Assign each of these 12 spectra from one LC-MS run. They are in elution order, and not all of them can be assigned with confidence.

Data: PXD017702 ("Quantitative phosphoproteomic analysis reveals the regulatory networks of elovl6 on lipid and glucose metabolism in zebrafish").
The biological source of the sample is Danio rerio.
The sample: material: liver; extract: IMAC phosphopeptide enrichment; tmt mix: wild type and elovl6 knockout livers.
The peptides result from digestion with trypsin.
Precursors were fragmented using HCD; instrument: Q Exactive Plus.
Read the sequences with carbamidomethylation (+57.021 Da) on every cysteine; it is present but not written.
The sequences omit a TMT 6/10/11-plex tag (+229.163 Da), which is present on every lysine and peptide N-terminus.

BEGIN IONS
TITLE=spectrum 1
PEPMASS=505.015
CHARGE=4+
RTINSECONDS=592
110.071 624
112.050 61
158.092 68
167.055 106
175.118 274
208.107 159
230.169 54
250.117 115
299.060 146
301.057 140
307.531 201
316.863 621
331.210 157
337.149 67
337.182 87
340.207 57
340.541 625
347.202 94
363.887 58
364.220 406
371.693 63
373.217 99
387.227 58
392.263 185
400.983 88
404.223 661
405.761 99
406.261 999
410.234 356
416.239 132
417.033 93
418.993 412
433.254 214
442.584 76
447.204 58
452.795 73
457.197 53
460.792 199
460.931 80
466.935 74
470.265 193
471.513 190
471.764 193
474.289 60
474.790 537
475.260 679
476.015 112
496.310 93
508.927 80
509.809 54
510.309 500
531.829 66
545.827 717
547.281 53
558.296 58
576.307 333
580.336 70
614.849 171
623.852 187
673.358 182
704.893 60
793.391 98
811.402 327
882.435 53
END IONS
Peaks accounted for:
| m/z | ion |
|---|---|
| 175.118 | y1 |
| 347.202 | y3 |
| 404.223 | y4 |
| 475.260 | y5 |
| 576.307 | y6 |
| 673.358 | y7 |
| 337.182 | y7++ |
| 406.261 | b3++ |
| 474.790 | b4++ |
| 316.863 | b4+++ |
| 510.309 | b5++ |
| 340.541 | b5+++ |
| 545.827 | b6++ |
| 364.220 | b6+++ |
| 158.092 | y1-NH3 |
| 558.296 | y6-H2O |
| 371.693 | y8-H3PO4++ |
| 580.336 | b7-H2O++ |
| 623.852 | b8-H3PO4++ |
| 110.071 | H immonium |
| 230.169 | tag ion |
Peptide: KSHHAASS(ph)PTAGATR, probability 80%; else KSHHAAS(ph)SPTAGATR, probability 20%

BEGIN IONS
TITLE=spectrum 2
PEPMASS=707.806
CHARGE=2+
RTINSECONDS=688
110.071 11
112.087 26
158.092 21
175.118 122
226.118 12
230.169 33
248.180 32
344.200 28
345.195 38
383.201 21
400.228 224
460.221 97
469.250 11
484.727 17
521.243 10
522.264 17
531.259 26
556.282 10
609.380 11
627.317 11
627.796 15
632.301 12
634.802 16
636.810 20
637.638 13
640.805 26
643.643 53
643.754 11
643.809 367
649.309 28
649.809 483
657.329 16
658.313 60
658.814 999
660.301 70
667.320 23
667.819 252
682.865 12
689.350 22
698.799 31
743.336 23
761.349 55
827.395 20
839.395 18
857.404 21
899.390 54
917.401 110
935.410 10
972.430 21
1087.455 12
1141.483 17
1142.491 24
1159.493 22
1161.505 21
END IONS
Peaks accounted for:
| m/z | ion |
|---|---|
| 175.118 | y1 |
| 400.228 | y3 |
| 345.195 | b1 |
| 460.221 | b2 |
| 531.259 | b3 |
| 660.301 | b4 |
| 761.349 | b5 |
| 158.092 | y1-NH3 |
| 383.201 | y3-NH3 |
| 469.250 | y4-H3PO4 |
| 556.282 | y5-H3PO4 |
| 657.329 | y6-H3PO4 |
| 857.404 | y8-H3PO4 |
| 972.430 | y9-H3PO4 |
| 743.336 | b5-H2O |
| 917.401 | b7-H3PO4 |
| 658.814 | precursor-H3PO4++ |
| 698.799 | precursor-H2O++ |
| 226.118 | internal-PQ |
| 112.087 | R-NH3 immonium |
| 230.169 | tag ion |
Peptide: DDAETSS(ph)PQR, probability 95%
Chemical formula: C50[13C]4H89N15[15N]O26P
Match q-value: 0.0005

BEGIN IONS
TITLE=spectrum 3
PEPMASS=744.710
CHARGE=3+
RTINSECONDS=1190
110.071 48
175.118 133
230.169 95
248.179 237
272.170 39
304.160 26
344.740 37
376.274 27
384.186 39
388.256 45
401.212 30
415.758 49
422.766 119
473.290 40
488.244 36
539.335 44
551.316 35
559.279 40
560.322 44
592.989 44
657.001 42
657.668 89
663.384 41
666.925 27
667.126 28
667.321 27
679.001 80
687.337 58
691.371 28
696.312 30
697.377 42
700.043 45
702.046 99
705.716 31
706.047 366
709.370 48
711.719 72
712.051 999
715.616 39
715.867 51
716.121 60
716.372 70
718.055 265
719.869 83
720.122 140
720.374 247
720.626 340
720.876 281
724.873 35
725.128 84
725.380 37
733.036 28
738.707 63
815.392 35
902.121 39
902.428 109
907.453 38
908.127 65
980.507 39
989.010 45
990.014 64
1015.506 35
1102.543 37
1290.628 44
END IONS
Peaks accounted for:
| m/z | ion |
|---|---|
| 175.118 | y1 |
| 304.160 | y2 |
| 401.212 | y3 |
| 488.244 | y4 |
| 559.279 | y5 |
| 687.337 | y6 |
| 815.392 | y7 |
| 902.428 | y8 |
| 1015.506 | y9 |
| 1102.543 | y10 |
| 1290.628 | y12 |
| 344.740 | b2++ |
| 388.256 | b3++ |
| 709.370 | b9++ |
| 384.186 | y3-NH3 |
| 422.766 | b4-H3PO4++ |
| 473.290 | b5-H3PO4++ |
| 560.322 | b7-H3PO4++ |
| 907.453 | b13-H2O++ |
| 712.051 | precursor-H3PO4+++ |
| 738.707 | precursor-H2O+++ |
| 230.169 | tag ion |
Peptide: KTSS(ph)TSSISQQASPER, probability 85%
Chemical formula: C83[13C]8H157N24[15N]2O36P
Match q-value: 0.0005

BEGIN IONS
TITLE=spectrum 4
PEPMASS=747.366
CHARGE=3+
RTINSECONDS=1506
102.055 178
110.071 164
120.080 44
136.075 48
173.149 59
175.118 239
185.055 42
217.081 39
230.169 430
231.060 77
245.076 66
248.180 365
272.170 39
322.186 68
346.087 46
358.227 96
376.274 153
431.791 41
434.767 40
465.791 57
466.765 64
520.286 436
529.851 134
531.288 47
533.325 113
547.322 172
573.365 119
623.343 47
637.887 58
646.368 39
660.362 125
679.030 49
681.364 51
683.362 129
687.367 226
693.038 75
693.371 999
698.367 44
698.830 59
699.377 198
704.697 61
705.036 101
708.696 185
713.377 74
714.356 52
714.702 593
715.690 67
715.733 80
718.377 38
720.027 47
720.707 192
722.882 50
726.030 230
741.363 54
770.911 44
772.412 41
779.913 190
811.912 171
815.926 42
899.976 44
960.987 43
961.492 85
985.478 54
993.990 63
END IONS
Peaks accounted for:
| m/z | ion |
|---|---|
| 175.118 | y1 |
| 322.186 | y2 |
| 520.286 | y4 |
| 358.227 | b1 |
| 465.791 | b5++ |
| 547.322 | b6++ |
| 811.912 | b11-H3PO4++ |
| 714.702 | precursor-H3PO4+++ |
| 726.030 | precursor-CH4SO+++ |
| 741.363 | precursor-H2O+++ |
| 102.055 | E immonium |
| 120.080 | F immonium |
| 136.075 | Y immonium |
| 230.169 | tag ion |
Peptide: QTGGKYPEM(ox)SS(ph)PTFR, probability 90%; else QTGGKYPEM(ox)S(ph)SPTFR, probability 10%
Chemical formula: C89[13C]8H153N22[15N]2O32PS
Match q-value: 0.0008

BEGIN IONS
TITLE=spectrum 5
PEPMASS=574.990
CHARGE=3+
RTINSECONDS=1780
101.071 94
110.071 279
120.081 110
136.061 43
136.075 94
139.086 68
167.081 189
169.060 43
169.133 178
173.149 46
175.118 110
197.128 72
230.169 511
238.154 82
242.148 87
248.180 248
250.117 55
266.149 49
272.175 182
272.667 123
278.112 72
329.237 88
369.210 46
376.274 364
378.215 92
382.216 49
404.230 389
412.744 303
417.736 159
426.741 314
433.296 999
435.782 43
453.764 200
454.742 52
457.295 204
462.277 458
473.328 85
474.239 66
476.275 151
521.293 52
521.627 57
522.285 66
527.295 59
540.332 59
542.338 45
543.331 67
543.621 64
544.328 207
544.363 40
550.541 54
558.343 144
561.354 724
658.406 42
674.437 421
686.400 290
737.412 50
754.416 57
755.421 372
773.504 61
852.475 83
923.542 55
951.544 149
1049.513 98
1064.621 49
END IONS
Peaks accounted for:
| m/z | ion |
|---|---|
| 376.274 | y1 |
| 433.296 | y2 |
| 561.354 | y3 |
| 674.437 | y4 |
| 773.504 | y5 |
| 435.782 | y6++ |
| 329.237 | b1 |
| 457.295 | b2 |
| 558.343 | b3 |
| 686.400 | b4 |
| 1049.513 | b7 |
| 544.328 | y3-NH3 |
| 272.667 | y3-NH3++ |
| 540.332 | b3-H2O |
| 755.421 | b5-H3PO4 |
| 852.475 | b6-H3PO4 |
| 951.544 | b7-H3PO4 |
| 1064.621 | b8-H3PO4 |
| 658.406 | a4 |
| 169.133 | internal-PV-CO |
| 197.128 | internal-PV |
| 242.148 | internal-LQ |
| 101.071 | Q immonium |
| 230.169 | tag ion |
Peptide: VQTQS(ph)PVLQGK, probability 99%
Chemical formula: C67[13C]8H130N17[15N]2O24P
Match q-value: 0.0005

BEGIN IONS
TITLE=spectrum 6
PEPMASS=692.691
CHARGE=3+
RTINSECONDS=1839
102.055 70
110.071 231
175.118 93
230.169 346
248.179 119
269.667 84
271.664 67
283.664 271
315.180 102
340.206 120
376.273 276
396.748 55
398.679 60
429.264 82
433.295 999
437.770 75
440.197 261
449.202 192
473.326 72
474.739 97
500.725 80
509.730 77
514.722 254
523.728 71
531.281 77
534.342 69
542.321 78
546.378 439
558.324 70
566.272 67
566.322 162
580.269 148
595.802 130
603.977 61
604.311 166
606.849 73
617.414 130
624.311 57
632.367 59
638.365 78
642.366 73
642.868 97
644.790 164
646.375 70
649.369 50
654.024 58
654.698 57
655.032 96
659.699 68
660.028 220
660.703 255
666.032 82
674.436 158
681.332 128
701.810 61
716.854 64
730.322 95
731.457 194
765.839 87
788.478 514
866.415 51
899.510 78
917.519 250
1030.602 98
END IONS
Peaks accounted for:
| m/z | ion |
|---|---|
| 376.273 | y1 |
| 433.295 | y2 |
| 546.378 | y3 |
| 617.414 | y4 |
| 674.436 | y5 |
| 731.457 | y6 |
| 788.478 | y7 |
| 917.519 | y8 |
| 1030.602 | y9 |
| 523.728 | b7++ |
| 580.269 | b8++ |
| 644.790 | b9++ |
| 701.810 | b11++ |
| 730.322 | b12++ |
| 765.839 | b13++ |
| 899.510 | y8-H2O |
| 542.321 | b3-H3PO4 |
| 271.664 | b3-H3PO4++ |
| 315.180 | b4-H3PO4++ |
| 398.679 | b5-H2O++ |
| 449.202 | b6-H2O++ |
| 474.739 | b7-H3PO4++ |
| 514.722 | b7-H2O++ |
| 531.281 | b8-H3PO4++ |
| 595.802 | b9-H3PO4++ |
| 624.311 | b10-H3PO4++ |
| 681.332 | b12-H3PO4++ |
| 716.854 | b13-H3PO4++ |
| 660.028 | precursor-H3PO4+++ |
| 102.055 | E immonium |
| 230.169 | tag ion |
Peptide: RSS(ph)SSTMLEGGGALGK, probability 55%; else RS(ph)SSSTMLEGGGALGK, probability 35%; else RSSS(ph)STMLEGGGALGK, probability 5%

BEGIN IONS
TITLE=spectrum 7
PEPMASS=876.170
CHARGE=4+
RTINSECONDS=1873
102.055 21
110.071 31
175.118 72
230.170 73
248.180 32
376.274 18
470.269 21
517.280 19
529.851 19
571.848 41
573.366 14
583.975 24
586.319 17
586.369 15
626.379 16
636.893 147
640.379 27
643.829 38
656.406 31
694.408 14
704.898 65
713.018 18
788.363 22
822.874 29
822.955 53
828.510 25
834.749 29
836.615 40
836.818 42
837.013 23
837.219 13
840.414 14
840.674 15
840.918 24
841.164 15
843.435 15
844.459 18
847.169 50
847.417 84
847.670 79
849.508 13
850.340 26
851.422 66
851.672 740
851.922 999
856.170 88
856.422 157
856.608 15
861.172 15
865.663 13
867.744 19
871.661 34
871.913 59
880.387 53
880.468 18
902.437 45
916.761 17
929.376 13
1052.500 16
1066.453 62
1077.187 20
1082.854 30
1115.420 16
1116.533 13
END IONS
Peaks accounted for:
| m/z | ion |
|---|---|
| 175.118 | y1 |
| 656.406 | y6 |
| 586.369 | y9++ |
| 636.893 | y10++ |
| 694.408 | y11++ |
| 822.955 | y13++ |
| 880.468 | y14++ |
| 517.280 | b3 |
| 902.437 | b6 |
| 586.319 | b8++ |
| 643.829 | b9++ |
| 788.363 | b11++ |
| 929.376 | b13++ |
| 822.874 | b12-H3PO4++ |
| 880.387 | b13-H3PO4++ |
| 1066.453 | b16-H3PO4++ |
| 851.672 | precursor-H3PO4++++ |
| 871.661 | precursor-H2O++++ |
| 871.913 | precursor-NH3++++ |
| 102.055 | E immonium |
| 230.170 | tag ion |
| 851.922 | precursor-H3PO4++++ 13C |
Peptide: GTEQQELRDCES(ph)DQEDTGTKPASLLR, probability 90%
Chemical formula: C134[13C]8H236N39[15N]2O57PS
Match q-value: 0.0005

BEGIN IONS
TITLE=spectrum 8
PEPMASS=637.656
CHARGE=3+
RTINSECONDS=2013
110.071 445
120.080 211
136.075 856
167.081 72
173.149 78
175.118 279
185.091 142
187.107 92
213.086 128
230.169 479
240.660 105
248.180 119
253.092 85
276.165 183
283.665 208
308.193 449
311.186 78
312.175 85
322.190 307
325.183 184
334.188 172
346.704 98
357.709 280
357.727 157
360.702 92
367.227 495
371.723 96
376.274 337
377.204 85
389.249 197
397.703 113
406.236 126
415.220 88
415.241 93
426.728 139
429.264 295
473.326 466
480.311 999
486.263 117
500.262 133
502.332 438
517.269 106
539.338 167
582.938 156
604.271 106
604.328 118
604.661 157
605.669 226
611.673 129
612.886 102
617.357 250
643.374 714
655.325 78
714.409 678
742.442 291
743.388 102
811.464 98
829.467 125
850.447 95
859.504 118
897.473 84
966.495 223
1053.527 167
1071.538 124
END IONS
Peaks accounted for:
| m/z | ion |
|---|---|
| 175.118 | y1 |
| 276.165 | y2 |
| 389.249 | y3 |
| 502.332 | y4 |
| 617.357 | y5 |
| 714.409 | y6 |
| 357.709 | y6++ |
| 367.227 | b1 |
| 480.311 | b2 |
| 240.660 | b2++ |
| 643.374 | b3 |
| 322.190 | b3++ |
| 742.442 | b4 |
| 371.723 | b4++ |
| 829.467 | b5 |
| 415.241 | b5++ |
| 897.473 | y8-H3PO4 |
| 1071.538 | y10-H3PO4 |
| 811.464 | b5-H2O |
| 406.236 | b5-H2O++ |
| 185.091 | internal-PD-CO |
| 187.107 | internal-VS |
| 213.086 | internal-PD |
| 110.071 | H immonium |
| 136.075 | Y immonium |
| 230.169 | tag ion |
Peptide: HLYVSSS(ph)NPDLITR, probability 80%; else HLYVSS(ph)SNPDLITR, probability 15%

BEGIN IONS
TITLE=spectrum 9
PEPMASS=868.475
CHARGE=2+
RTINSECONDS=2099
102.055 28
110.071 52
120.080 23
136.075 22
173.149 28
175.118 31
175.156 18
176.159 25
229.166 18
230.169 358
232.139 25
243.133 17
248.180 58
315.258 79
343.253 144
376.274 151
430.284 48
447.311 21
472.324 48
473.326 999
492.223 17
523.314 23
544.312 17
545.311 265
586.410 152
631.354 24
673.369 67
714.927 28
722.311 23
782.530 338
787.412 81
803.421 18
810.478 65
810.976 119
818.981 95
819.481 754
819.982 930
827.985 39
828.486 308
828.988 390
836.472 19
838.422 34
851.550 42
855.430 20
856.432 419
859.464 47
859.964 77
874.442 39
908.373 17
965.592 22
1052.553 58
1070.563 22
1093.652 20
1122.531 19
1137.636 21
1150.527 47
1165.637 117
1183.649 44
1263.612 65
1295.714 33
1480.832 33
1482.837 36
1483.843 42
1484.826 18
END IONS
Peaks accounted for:
| m/z | ion |
|---|---|
| 376.274 | y1 |
| 473.326 | y2 |
| 586.410 | y3 |
| 782.530 | y5 |
| 343.253 | b1 |
| 430.284 | b2 |
| 545.311 | b3 |
| 673.369 | b4 |
| 787.412 | b5 |
| 1150.527 | b8 |
| 1263.612 | b9 |
| 851.550 | y6-H3PO4 |
| 965.592 | y7-H3PO4 |
| 1093.652 | y8-H3PO4 |
| 1295.714 | y10-H3PO4 |
| 856.432 | b6-H3PO4 |
| 1052.553 | b8-H3PO4 |
| 1165.637 | b9-H3PO4 |
| 315.258 | a1 |
| 1122.531 | a8 |
| 819.481 | precursor-H3PO4++ |
| 859.464 | precursor-H2O++ |
| 859.964 | precursor-NH3++ |
| 230.169 | tag ion |
| 819.982 | precursor-H3PO4++ 13C |
Peptide: ISDQNS(ph)PVLPK, probability 99%
Chemical formula: C68[13C]8H129N16[15N]2O25P
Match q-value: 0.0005

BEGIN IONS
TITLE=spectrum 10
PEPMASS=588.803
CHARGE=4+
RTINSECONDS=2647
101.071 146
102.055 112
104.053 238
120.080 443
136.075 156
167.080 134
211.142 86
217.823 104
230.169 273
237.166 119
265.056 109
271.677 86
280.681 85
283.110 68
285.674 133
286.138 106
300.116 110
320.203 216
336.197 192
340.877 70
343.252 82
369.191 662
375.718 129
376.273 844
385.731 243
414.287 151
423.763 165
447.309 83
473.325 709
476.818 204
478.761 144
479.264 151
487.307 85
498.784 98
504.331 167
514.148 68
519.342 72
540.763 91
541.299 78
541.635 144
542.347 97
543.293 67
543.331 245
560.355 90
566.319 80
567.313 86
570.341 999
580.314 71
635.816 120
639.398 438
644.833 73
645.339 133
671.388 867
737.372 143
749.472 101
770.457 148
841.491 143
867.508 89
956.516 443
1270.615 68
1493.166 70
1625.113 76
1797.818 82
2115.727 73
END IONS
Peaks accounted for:
| m/z | ion |
|---|---|
| 376.273 | y1 |
| 473.325 | y2 |
| 237.166 | y2++ |
| 737.372 | y4 |
| 369.191 | y4++ |
| 343.252 | b1 |
| 414.287 | b2 |
| 543.331 | b3 |
| 671.388 | b4 |
| 770.457 | b5 |
| 841.491 | b6 |
| 956.516 | b7 |
| 542.347 | y3-H3PO4 |
| 271.677 | y3-H3PO4++ |
| 639.398 | y4-H3PO4 |
| 320.203 | y4-H3PO4++ |
| 867.508 | y6-H3PO4 |
| 1270.615 | b11-H2O |
| 265.056 | internal-PS(ph) |
| 286.138 | internal-VAD |
| 101.071 | Q immonium |
| 102.055 | E immonium |
| 104.053 | M immonium |
| 230.169 | tag ion |
Peptide: LAEQVADMGSGVVEPS(ph)PK, probability 99%
Chemical formula: C93[13C]8H169N22[15N]2O35PS
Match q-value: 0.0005

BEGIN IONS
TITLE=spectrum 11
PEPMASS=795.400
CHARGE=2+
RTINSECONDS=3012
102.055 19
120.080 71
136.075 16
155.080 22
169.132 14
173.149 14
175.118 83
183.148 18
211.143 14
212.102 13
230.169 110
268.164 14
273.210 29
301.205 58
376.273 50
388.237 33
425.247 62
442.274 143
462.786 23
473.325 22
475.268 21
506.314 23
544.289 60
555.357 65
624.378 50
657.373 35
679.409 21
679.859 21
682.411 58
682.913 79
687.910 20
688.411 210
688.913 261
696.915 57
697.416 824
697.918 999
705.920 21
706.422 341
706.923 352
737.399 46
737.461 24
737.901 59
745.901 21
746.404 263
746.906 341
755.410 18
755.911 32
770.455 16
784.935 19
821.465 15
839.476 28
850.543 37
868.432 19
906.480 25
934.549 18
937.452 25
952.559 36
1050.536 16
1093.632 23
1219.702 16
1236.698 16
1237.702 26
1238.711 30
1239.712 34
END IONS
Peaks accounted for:
| m/z | ion |
|---|---|
| 175.118 | y1 |
| 442.274 | y4 |
| 555.357 | y5 |
| 301.205 | b1 |
| 388.237 | b2 |
| 475.268 | b3 |
| 868.432 | b6 |
| 425.247 | y4-NH3 |
| 624.378 | y6-H3PO4 |
| 737.461 | y7-H3PO4 |
| 850.543 | y8-H3PO4 |
| 544.289 | b4-H3PO4 |
| 657.373 | b5-H3PO4 |
| 770.455 | b6-H3PO4 |
| 937.452 | b7-H3PO4 |
| 1050.536 | b8-H3PO4 |
| 273.210 | a1 |
| 746.404 | precursor-H3PO4++ |
| 230.169 | tag ion |
| 746.906 | precursor-H3PO4++ 13C |
Peptide: ASSS(ph)LLS(ph)LPGLR, probability 95%
Chemical formula: C60[13C]4H115N16[15N]O25P2
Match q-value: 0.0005

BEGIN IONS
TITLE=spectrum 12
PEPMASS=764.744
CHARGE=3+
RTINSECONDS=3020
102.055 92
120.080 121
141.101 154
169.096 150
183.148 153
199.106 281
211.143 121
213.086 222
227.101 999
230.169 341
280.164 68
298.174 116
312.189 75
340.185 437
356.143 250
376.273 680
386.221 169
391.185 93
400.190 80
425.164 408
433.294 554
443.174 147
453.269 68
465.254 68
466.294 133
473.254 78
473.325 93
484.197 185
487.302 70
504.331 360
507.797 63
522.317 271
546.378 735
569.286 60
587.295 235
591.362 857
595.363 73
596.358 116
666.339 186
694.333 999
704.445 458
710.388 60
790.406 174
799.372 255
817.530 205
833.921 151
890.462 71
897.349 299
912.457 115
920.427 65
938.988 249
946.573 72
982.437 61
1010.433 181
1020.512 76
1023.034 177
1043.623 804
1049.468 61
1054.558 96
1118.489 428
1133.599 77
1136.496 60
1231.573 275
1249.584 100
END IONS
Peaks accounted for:
| m/z | ion |
|---|---|
| 376.273 | y1 |
| 504.331 | y2 |
| 591.362 | y3 |
| 704.445 | y4 |
| 817.530 | y5 |
| 946.573 | y6 |
| 1043.623 | y7 |
| 522.317 | y7++ |
| 484.197 | b2 |
| 694.333 | b4 |
| 920.427 | b6 |
| 1049.468 | b7 |
| 1136.496 | b8 |
| 1249.584 | b9 |
| 487.302 | y2-NH3 |
| 386.221 | b2-H3PO4 |
| 596.358 | b4-H3PO4 |
| 1118.489 | b8-H2O |
| 1231.573 | b9-H2O |
| 666.339 | a4 |
| 183.148 | internal-PI-CO |
| 199.106 | internal-PE-CO |
| 211.143 | internal-PI |
| 227.101 | internal-PE |
| 280.164 | internal-SIP-H2O |
| 298.174 | internal-SIP |
| 340.185 | internal-IPE |
| 356.143 | internal-PEE |
| 443.174 | internal-PEES |
| 453.269 | internal-IPEI |
| 102.055 | E immonium |
| 230.169 | tag ion |
Peptide: SS(ph)PIPEESIPEILSQK, probability 85%; else S(ph)SPIPEESIPEILSQK, probability 15%
Chemical formula: C93[13C]8H169N20[15N]2O35P
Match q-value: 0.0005